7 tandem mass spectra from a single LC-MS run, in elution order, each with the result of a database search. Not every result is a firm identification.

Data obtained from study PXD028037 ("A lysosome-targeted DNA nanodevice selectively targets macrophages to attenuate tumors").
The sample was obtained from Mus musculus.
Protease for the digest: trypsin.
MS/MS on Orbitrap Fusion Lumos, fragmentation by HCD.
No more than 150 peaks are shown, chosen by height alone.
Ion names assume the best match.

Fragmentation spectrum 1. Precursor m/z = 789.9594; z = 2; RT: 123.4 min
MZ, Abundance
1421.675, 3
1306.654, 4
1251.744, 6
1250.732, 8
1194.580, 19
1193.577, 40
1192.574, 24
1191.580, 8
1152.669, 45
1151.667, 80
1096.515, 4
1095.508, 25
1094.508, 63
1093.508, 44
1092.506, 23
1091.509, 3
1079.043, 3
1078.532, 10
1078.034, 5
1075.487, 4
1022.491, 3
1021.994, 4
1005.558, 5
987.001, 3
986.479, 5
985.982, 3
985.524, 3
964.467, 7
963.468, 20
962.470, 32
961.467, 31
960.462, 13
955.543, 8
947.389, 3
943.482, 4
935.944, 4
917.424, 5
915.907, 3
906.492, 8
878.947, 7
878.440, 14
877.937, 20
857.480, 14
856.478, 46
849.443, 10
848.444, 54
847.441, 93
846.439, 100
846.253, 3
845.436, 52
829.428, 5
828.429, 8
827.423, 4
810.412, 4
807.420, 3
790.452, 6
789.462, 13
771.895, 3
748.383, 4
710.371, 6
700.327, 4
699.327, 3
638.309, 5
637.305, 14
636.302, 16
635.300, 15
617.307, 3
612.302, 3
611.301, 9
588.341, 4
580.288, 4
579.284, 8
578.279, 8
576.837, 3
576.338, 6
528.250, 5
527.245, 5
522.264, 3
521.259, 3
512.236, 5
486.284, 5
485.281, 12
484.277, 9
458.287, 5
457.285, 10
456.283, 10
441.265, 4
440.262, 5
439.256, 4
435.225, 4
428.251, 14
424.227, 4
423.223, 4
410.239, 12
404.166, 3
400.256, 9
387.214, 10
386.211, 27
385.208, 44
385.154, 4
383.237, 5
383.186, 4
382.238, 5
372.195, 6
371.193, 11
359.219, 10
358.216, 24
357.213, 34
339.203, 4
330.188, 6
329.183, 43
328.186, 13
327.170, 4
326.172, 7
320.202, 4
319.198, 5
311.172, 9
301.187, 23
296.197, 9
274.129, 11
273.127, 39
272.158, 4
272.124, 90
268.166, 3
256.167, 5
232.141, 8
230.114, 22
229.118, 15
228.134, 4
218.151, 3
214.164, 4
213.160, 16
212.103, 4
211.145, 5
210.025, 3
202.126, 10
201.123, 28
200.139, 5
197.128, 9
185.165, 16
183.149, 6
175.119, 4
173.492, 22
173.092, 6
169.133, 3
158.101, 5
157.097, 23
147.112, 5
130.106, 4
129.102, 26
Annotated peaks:
* 147.112 = y1 +K
* 856.478 = y8
* 955.543 = y9 +V
* 1151.667 = y11 +PV
* 576.338 = y11++
* 1250.732 = y12 +V
* 173.092 = b2 +TA
* 230.114 = b3 +G
* 329.183 = b4 +V
* 428.251 = b5 +V
* 129.102 = y1-H2O
* 456.283 = y4-H2O
* 212.103 = b3-H2O
* 311.172 = b4-H2O
* 410.239 = b5-H2O
* 301.187 = a4
* 400.256 = a5
* 130.106 = y1-H2O isotope
* 330.188 = b4 isotope
* 576.837 = y11++ isotope
* 857.480 = y8 isotope
* 1152.669 = y11 isotope
* 1251.744 = y12 isotope
Putative IDs:
* TAGVVPVVPGEVEVVK (prob. 0.90)
PTMs: none; Chemical formula: C72H123N17O22; Precursor error: +0.9 ppm; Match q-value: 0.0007; Protein match: Mitogen-activated protein kinase 3 (Mapk3, Q63844); Position in protein: 18-33; Precursor neutral mass: 1577.904 Da

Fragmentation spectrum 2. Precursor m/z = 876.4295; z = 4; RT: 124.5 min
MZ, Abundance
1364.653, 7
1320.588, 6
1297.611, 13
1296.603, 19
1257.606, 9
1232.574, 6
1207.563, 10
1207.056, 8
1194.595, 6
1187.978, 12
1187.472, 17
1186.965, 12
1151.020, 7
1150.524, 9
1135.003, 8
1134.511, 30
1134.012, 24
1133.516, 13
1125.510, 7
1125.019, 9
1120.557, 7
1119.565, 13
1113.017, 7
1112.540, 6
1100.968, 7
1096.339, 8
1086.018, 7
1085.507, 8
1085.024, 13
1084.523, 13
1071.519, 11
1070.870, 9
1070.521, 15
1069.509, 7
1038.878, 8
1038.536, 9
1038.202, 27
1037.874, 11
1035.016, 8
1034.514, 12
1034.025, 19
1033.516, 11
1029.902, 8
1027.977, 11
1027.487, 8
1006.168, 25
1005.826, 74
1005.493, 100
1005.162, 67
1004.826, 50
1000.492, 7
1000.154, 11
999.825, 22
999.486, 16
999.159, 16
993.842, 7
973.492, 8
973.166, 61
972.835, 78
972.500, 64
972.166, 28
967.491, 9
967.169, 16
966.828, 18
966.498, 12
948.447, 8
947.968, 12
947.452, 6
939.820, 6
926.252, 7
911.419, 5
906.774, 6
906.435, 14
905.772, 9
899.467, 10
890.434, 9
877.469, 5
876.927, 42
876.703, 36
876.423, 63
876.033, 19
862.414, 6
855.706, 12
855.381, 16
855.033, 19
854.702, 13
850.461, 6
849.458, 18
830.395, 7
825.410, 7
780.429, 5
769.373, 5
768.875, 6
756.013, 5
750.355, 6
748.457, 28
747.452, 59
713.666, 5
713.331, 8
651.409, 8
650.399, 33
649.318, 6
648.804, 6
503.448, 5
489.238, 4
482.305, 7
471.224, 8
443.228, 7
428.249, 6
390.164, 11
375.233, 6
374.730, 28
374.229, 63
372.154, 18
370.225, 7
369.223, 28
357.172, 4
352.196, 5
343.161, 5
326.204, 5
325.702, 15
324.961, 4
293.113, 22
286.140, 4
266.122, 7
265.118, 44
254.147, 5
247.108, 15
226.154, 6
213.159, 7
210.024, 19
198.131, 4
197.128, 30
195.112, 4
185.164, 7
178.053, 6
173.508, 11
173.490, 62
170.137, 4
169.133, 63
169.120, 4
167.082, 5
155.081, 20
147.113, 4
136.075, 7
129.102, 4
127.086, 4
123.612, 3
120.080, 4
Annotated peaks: nothing assigned
Putative IDs: unidentified
Precursor neutral mass: 3501.689 Da

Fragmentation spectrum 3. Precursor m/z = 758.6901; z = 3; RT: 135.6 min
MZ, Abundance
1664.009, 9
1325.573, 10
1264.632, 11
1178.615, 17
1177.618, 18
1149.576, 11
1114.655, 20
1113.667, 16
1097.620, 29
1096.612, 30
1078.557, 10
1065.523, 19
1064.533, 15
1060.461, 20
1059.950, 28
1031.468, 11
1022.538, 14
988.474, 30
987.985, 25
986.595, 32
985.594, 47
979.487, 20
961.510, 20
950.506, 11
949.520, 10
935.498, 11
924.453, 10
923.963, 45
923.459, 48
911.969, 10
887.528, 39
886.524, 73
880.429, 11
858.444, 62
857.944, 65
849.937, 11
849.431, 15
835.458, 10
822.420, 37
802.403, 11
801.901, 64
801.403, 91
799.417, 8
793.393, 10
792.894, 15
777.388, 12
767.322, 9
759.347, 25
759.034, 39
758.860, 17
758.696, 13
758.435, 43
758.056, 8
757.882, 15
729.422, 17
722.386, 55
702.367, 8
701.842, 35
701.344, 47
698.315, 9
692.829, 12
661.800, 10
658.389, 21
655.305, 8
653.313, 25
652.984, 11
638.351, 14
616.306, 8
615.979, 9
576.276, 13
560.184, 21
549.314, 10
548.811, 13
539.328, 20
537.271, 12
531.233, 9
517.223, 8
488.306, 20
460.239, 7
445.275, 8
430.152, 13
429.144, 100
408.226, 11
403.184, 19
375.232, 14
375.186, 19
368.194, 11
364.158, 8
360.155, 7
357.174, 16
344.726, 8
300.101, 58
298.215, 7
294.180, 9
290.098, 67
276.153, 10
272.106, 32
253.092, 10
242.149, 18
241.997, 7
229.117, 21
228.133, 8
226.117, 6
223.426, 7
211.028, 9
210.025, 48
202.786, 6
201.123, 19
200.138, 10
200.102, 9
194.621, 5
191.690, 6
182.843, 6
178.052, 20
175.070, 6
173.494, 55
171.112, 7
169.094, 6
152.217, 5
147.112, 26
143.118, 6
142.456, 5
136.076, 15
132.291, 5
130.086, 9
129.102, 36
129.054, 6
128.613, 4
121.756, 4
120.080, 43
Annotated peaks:
* 147.112 = y1 +K
* 294.180 = y2 +F
* 408.226 = y3 +N
* 537.271 = y4 +E
* 722.386 = y6 +GK
* 835.458 = y7 +I
* 949.520 = y8 +N
* 1078.557 = y9 +E
* 1149.576 = y10 +A
* 1264.632 = y11 +D
* 701.344 = y12++ +H
* 801.403 = y14++ +SL
* 857.944 = y15++ +L
* 923.459 = y16++ +M
* 987.985 = y17++ +E
* 300.101 = b3 +C(+39.99)GV
* 429.144 = b4 +E
* 560.184 = b5 +M
* 1325.573 = b12
* 129.102 = y1-H2O
* 130.086 = y1-NH3
* 692.829 = y12-NH3++
* 792.894 = y14-NH3++
* 849.431 = y15-NH3++
* 979.487 = y17-NH3++
* 272.106 = a3
* 758.696 = prec+++
* 120.080 = imm(F)
* 701.842 = y12++ isotope
* 793.393 = y14-NH3++ isotope
* 801.901 = y14++ isotope
* 802.403 = y14++ 2nd isotope
* 849.937 = y15-NH3++ isotope
* 858.444 = y15++ isotope
* 923.963 = y16++ isotope
Putative IDs:
* C(+39.99)GVEMLSLHDAENIGKENFK (prob. 0.70)
Precursor neutral mass: 2273.048 Da

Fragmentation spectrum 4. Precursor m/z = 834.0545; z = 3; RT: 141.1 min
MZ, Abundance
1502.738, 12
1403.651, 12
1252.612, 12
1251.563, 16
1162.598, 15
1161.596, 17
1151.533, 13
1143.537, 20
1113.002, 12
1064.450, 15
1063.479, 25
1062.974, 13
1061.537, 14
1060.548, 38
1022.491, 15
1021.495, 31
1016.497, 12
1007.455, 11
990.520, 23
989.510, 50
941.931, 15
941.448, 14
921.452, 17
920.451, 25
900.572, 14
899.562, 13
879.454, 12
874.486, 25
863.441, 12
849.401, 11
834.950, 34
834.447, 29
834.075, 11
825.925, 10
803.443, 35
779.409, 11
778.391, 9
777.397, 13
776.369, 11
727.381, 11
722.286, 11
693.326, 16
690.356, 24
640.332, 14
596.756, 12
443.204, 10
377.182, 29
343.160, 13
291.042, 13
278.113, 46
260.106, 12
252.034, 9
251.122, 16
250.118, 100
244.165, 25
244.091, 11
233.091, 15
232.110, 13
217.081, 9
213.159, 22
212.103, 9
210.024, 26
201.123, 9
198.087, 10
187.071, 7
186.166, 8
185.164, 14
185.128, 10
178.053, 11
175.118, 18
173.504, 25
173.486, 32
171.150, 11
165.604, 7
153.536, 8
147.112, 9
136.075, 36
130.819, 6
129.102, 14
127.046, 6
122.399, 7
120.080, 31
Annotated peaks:
* 175.118 = y1 +R
* 690.356 = y6
* 803.443 = y7 +L
* 874.486 = y8 +A
* 989.510 = y9 +N(+0.98)
* 1060.548 = y10 +A
* 1161.596 = y11 +T
* 187.071 = b2 +EG
* 1064.450 = b9
* 596.756 = b10++ +Q
* 377.182 = internal QFT
* 120.080 = imm(F)
* 990.520 = y9 isotope
* 1162.598 = y11 isotope
Putative IDs:
* EGMTKDEC(+57.02)LQFTAN(+0.98)ALALAMER (prob. 0.90)
PTMs: carbamidomethylation on C8 and deamidation on N14; Chemical formula: C104H170N28O37S3; Precursor error: -1.1 ppm; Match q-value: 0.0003; Protein match: Proteasome subunit beta type-6 (Psmb6, Q60692); Position in protein: 178-199; Precursor neutral mass: 2499.142 Da

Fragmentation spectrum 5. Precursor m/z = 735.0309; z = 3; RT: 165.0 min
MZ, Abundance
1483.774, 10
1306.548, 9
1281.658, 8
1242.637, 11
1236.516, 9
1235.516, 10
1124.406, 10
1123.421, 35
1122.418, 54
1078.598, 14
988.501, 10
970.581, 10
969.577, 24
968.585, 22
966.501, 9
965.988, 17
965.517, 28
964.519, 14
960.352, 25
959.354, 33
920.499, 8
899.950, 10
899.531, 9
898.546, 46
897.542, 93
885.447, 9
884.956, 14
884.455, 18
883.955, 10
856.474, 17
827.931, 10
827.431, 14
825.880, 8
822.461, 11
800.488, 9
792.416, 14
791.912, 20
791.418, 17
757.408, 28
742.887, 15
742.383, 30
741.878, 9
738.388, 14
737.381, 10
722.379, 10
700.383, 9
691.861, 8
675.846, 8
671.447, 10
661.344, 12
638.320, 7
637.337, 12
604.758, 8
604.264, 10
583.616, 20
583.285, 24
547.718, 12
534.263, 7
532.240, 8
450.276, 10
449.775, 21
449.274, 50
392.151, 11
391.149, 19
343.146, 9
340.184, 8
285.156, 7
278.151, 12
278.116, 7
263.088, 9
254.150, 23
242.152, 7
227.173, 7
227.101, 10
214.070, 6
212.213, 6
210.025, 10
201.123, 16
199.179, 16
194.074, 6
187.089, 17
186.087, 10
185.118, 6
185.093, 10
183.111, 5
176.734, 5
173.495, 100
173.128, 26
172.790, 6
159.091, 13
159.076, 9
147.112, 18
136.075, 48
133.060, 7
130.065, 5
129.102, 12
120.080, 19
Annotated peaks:
* 147.112 = y1 +K
* 671.447 = y6
* 800.488 = y7 +E
* 897.542 = y8 +P
* 449.274 = y8++
* 968.585 = y9 +A
* 159.076 = b2 +AS
* 959.354 = b9
* 1122.418 = b10 +Y
* 1235.516 = b11 +I
* 1306.548 = b12 +A
* 129.102 = y1-H2O
* 340.184 = internal PEI
* 120.080 = imm(F)
* 136.075 = imm(Y)
* 449.775 = y8++ isotope
* 450.276 = y8++ 2nd isotope
* 898.546 = y8 isotope
* 960.352 = b9 isotope
* 1123.421 = b10 isotope
* 1236.516 = b11 isotope
Putative IDs:
* ASTFC(+57.02)GTPDYIAPEILQGLK plus a sodium ion in place of a proton (+21.982 Da), site not determined (prob. 0.40)
Precursor neutral mass: 2202.071 Da

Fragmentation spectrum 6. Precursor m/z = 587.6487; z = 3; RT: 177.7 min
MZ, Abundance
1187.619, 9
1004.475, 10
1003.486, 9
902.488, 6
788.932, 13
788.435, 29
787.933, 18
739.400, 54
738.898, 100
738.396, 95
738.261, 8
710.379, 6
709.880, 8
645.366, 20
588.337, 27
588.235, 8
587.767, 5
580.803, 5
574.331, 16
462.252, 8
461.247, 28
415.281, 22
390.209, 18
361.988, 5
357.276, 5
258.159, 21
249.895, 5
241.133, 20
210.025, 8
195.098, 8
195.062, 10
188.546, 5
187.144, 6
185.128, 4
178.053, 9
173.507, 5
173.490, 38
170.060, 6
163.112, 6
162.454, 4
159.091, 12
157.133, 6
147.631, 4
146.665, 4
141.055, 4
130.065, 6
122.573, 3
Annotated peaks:
* 390.209 = y4
* 461.247 = y5 +A
* 574.331 = y6 +I
* 645.366 = y7 +A
* 709.880 = y14++
* 738.396 = y15++ +G
* 787.933 = y16++ +V
* 1003.486 = b9
* 1187.619 = b11 +IA
* 258.159 = a2
* 157.133 = internal IA-CO
* 185.128 = internal IA
* 159.091 = imm(W)
* 462.252 = y5 isotope
* 710.379 = y14++ isotope
* 738.898 = y15++ isotope
* 739.400 = y15++ 2nd isotope
* 788.435 = y16++ isotope
* 788.932 = y16++ 2nd isotope
Putative IDs:
* WVGGPEIELIAIATGGR plus a sodium ion in place of a proton (+21.982 Da), site not determined (prob. 0.90)
Protein match: T-complex protein 1 subunit epsilon (Cct5, P80316); Position in protein: 324-340; Precursor neutral mass: 1759.924 Da

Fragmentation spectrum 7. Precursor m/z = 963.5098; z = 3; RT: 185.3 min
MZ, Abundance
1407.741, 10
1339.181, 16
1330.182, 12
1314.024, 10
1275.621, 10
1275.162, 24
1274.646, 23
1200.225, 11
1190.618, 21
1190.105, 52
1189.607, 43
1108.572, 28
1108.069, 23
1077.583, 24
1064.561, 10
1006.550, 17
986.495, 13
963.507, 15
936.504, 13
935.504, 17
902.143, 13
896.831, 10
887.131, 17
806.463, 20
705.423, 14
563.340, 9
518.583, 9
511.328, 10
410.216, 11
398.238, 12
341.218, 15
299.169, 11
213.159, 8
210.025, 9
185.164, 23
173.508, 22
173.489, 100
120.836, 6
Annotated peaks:
* 563.340 = y5
* 705.423 = y7 +AA
* 806.463 = y8 +T
* 935.504 = y9 +E
* 1006.550 = y10 +A
* 1077.583 = y11 +A
* 986.495 = y19++
* 1064.561 = y21++ +GV
* 1108.069 = y22++ +S
* 1189.607 = y23++ +Y
* 1274.646 = y25++ +GL
* 213.159 = b2 +VI
* 341.218 = b3 +Q
* 398.238 = b4 +G
* 511.328 = b5 +L
* 1330.182 = y26-NH3++
* 185.164 = a2
* 963.507 = prec+++
* 299.169 = internal IQG
* 936.504 = y9 isotope
* 1108.572 = y22++ isotope
* 1190.105 = y23++ isotope
Putative IDs:
* VIQGLYSGVTTVELDTLAAETAATLTTK, carrying a sodium ion in place of a proton (+21.982 Da) at an undetermined site (prob. 0.40)
Precursor neutral mass: 2887.508 Da